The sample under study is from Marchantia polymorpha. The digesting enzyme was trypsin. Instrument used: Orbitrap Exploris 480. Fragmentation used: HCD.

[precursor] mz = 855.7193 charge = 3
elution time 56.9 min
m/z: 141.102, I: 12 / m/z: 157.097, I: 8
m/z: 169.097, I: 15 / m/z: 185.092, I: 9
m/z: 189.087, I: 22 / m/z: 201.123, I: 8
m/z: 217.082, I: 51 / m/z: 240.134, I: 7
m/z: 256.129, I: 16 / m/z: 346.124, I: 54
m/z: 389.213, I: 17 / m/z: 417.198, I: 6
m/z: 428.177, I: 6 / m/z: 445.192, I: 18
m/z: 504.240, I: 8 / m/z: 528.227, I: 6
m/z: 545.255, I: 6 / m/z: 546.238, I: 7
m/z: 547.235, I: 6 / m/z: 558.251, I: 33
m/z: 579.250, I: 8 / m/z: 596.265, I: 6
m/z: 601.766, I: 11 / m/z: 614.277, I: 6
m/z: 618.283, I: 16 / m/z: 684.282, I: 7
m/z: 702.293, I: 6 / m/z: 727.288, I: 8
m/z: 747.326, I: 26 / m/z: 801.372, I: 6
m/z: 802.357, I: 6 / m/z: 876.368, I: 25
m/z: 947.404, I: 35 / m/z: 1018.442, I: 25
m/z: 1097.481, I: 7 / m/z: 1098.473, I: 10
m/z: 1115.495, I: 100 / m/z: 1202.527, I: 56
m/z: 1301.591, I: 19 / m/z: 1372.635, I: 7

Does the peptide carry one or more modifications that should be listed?
Modifications to report: none.

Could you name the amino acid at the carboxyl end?
Lysine, i.e. K.

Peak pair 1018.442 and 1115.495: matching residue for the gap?
The step is 97.053; proline (P) has residue mass 97.053 and matches it.

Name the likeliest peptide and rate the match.
SEEVTSSVGDTTAVSPAAEENDGNAK (confident)

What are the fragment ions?
PA-CO internal at 141.102; VG internal at 157.097; PA internal at 169.097; SP internal at 185.092; a(2) at 189.087; y(2)-NH3 at 201.123; b(2) at 217.082; PAA internal at 240.134; SPA internal at 256.129; b(3) at 346.124; y(4) at 389.213; a(4) at 417.198; b(4) at 445.192; y(5) at 504.240; b(5)-H2O at 528.227; b(5) at 546.238; y(11)++ at 558.251; y(12)++ at 601.766; y(6) at 618.283; b(7)-H2O at 702.293; y(7) at 747.326; y(8) at 876.368; y(9) at 947.404; y(10) at 1018.442; y(11)-H2O at 1097.481; y(11)-NH3 at 1098.473; y(11) at 1115.495; y(12) at 1202.527; y(13) at 1301.591; y(14) at 1372.635

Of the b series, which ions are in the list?
b2, b3, b4 and b5.

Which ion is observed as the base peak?
What appears at m/z 1115.495 is y(11), namely the last 11 residues (PAAEENDGNAK), charge 1+.

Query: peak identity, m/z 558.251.
What appears at m/z 558.251 is y(11)++, namely the last 11 residues (PAAEENDGNAK), charge 2+.

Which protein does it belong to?
glutamine--tRNA ligase (AXG93_1615s1570, A0A176VVR5), residues 213 to 238; the same sequence is also encoded elsewhere (other genes: 1).